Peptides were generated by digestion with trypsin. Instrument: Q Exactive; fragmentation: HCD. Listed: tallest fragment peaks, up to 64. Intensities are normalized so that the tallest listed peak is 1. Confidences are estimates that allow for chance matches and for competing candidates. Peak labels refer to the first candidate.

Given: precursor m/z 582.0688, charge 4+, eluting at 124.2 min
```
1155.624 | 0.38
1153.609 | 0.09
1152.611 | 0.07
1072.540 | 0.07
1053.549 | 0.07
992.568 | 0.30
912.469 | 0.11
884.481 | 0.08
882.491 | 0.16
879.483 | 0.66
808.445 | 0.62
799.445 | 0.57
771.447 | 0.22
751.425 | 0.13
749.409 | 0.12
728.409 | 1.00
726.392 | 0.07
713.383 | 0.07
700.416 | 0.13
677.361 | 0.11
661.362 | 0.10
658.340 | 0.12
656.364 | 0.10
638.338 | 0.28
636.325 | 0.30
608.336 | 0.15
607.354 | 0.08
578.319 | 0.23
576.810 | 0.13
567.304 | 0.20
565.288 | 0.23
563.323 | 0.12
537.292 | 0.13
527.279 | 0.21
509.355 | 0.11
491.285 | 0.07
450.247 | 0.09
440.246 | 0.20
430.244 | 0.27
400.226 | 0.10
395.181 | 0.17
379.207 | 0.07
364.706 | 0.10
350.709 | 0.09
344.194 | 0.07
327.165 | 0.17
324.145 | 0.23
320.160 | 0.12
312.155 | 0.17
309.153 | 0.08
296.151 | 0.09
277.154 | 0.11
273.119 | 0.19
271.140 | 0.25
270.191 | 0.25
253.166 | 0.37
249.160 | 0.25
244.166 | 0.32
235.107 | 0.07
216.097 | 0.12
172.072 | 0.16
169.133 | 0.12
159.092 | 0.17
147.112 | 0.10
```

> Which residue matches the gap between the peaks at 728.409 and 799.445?
The gap is 71.036, which matches alanine (A), residue mass 71.037.

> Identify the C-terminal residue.
Residue: lysine (K).

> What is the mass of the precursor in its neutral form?
That works out to 2324.246 Da: (m/z − 1.00728) × 4.

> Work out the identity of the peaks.
b6 (728.41); y8 (879.48); y7 (808.45); b7 (799.45); y10 (1155.62); b2-NH3 (253.17); y2 (244.17); y9 (992.57); y5 (638.34); y3 (430.24); int NGV (271.14); int YL-CO (249.16); b2 (270.19); y10++ (578.32); int HW (324.15); a7 (771.45); b10-H2O++ (527.28); y4 (567.30); y8++ (440.25); int TNG (273.12); int PVD (312.16); int AHW (395.18); imm(W) (159.09); int NG (172.07); b8-H2O (882.49); a6 (700.42); b11-H2O++ (576.81); y6 (751.43); int FAT (320.16); b12-H2O++ (658.34); int TN (216.10); int YL (277.15); y1 (147.11); b7++ (400.23); y12++ (656.36); b6++ (364.71); b11-NH3 (1153.61); int HW-CO (296.15); y13++ (713.38); int GLAH (379.21); b11-H2O (1152.61); b10-H2O (1053.55)

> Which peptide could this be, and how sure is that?
LRPVDFATNGVYLAGLAHWPK
Probability correct: 99%

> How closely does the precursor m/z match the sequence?
The m/z should be 582.0680 in theory, so the error is +1.3 ppm.

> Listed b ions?
b2, b6 and b7.